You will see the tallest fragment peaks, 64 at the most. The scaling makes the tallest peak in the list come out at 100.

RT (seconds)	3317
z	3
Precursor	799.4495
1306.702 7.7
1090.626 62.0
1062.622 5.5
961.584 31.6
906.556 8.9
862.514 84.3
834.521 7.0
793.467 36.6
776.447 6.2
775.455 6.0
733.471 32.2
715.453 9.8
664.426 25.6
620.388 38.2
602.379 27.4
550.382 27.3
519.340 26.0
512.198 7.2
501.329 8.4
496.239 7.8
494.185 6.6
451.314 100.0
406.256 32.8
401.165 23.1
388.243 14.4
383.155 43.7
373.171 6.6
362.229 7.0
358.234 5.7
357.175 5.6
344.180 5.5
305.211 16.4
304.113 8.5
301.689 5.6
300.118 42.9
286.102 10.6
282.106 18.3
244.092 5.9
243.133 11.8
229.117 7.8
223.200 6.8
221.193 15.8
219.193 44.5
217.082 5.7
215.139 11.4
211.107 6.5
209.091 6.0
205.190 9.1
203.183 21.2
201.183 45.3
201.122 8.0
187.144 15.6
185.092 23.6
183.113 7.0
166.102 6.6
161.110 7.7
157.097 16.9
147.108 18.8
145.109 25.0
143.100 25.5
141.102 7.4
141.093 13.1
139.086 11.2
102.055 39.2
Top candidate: [iTRAQ8plex]-TITLEVEPSDTIENVK[iTRAQ8plex]
Confidence in the match: near certain
Other candidates: none
Molecular formula: C91[13C]14H178N24[15N]2O36 | Calculated monoisotopic mass: 2395.3307 Da | Precursor mass error: -1.7 ppm | Bonds covered: 12 of 15 | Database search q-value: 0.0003 | Observed mass: 2395.327 Da
Matched peaks:
102.055  immonium E
157.097  int(PS-CO)
185.092  int(PS)
187.144  int(IT-CO)
201.122  int(EV-CO)
211.107  int(EV-H2O)
215.139  int(IT)
217.082  int(DT)
229.117  int(EV)
243.133  int(LE)
244.092  int(EN)
282.106  int(PSD-H2O)
286.102  int(SDT-H2O)
300.118  int(PSD)
304.113  int(SDT)
305.211  whole tag
344.180  int(TLE)
357.175  int(IEN)
401.165  int(PSDT)
406.256  b1
451.314  y1
501.329  b2-H2O
519.340  b2
550.382  y2
602.379  b3-H2O
620.388  b3
664.426  y3
715.453  b4-H2O
733.471  b4
775.455  y4-H2O
776.447  y4-NH3
793.467  y4
834.521  a5
862.514  b5
906.556  y5
961.584  b6
1062.622  a7
1090.626  b7
1306.702  y9

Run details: Sample species: Drosophila melanogaster. Sample details: material: male reproductive system (testis, accessory gland, ejaculatory duct, ejaculatory bulb); extract: TiO2 phosphopeptide enrichment; mixed conditions: Wolbachia wMel-infected and uninfected males, 3 replicates each. Protein cleavage by trypsin. Spectra were acquired by HCD fragmentation; the instrument was Q Exactive HF.